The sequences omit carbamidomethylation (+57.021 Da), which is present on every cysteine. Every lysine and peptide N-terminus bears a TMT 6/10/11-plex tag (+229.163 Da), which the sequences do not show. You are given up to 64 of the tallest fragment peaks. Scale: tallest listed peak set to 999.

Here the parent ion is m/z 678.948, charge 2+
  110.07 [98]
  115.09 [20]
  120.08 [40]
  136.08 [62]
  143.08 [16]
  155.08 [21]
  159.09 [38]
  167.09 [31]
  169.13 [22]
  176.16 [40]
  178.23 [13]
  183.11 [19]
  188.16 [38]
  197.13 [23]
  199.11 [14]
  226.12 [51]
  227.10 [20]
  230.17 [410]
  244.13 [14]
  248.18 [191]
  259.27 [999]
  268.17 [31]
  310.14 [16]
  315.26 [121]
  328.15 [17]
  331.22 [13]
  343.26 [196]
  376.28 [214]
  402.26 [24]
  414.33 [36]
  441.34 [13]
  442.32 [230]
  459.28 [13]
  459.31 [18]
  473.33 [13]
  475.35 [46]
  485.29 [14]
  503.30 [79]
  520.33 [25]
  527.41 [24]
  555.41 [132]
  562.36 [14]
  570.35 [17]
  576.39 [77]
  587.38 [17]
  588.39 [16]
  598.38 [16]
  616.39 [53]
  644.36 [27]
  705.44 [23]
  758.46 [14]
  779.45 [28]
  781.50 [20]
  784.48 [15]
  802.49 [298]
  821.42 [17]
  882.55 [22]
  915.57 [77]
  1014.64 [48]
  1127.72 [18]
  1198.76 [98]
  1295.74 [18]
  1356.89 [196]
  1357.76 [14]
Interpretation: IVLPETVK - 0.99
Mods: only the fixed ones | Formula: C58[13C]8H115N11[15N]2O16 | Cleavages seen: 7 of 7 | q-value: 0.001 | Neutral mass: 1355.881 Da
Fragment assignments: y1 = 376.28, y2 = 475.35, y3 = 576.39, y4 = 705.44, y5 = 802.49, y6 = 915.57, y7 = 1014.64, b1 = 343.26, b2 = 442.32, b3 = 555.41, b5 = 781.50, b6 = 882.55, y5-H2O = 784.48, a1 = 315.26, a2 = 414.33, a3 = 527.41, precursor = 1356.89, internal PET-H2O = 310.14, internal PET = 328.15, intact tag = 230.17

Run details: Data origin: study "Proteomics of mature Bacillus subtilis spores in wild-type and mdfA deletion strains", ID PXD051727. The sample was obtained from Bacillus subtilis PY79. Digest: trypsin. The peptides were measured on Orbitrap Fusion.